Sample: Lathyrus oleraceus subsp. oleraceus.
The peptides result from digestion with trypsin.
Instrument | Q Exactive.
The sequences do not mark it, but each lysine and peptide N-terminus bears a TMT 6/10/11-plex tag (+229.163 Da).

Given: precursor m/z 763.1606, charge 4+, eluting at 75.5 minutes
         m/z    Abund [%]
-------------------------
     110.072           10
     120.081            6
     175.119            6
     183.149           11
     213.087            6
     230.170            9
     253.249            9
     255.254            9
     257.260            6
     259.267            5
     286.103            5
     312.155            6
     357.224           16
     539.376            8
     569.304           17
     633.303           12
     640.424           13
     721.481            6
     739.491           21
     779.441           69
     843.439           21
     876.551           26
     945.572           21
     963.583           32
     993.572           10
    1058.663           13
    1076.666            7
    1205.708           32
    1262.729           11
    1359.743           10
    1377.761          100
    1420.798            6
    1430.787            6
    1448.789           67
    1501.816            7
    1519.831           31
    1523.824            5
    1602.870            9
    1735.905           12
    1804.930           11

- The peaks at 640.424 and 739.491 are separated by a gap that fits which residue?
  Measured gap 99.067 versus residue mass 99.068: a match to valine (V).

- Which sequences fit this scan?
  PLVTVHSLEGDAATDSAVTLPIPDVM[Oxidation]R, 0.85; else PLVTVHSLEGDAATDSAVTLPIP[Oxidation]DVMR, 0.10
These differ only in where the modification sits.

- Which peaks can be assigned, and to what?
  110.072 [Imm-H], 175.119 [y1], 213.087 [int. PD], 230.170 [intact tag], 312.155 [int. PDV], 357.224 [y3-CH4SO], 539.376 [b3], 569.304 [y5-CH4SO], 633.303 [y5], 640.424 [b4], 721.481 [b5-H2O], 739.491 [b5], 779.441 [y7-CH4SO], 843.439 [y7], 876.551 [b6], 945.572 [b7-H2O], 963.583 [b7], 993.572 [y9-CH4SO], 1058.663 [b8-H2O], 1076.666 [b8], 1205.708 [b9], 1262.729 [b10], 1359.743 [b11-H2O], 1377.761 [b11], 1420.798 [a12], 1430.787 [b12-H2O], 1448.789 [b12], 1501.816 [b13-H2O], 1519.831 [b13], 1602.870 [b14-H2O], 1735.905 [b15], 1804.930 [b16-H2O]

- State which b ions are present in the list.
  b3, b4, b5, b6, b7, b8, b9, b10, b11, b12, b13 and b15.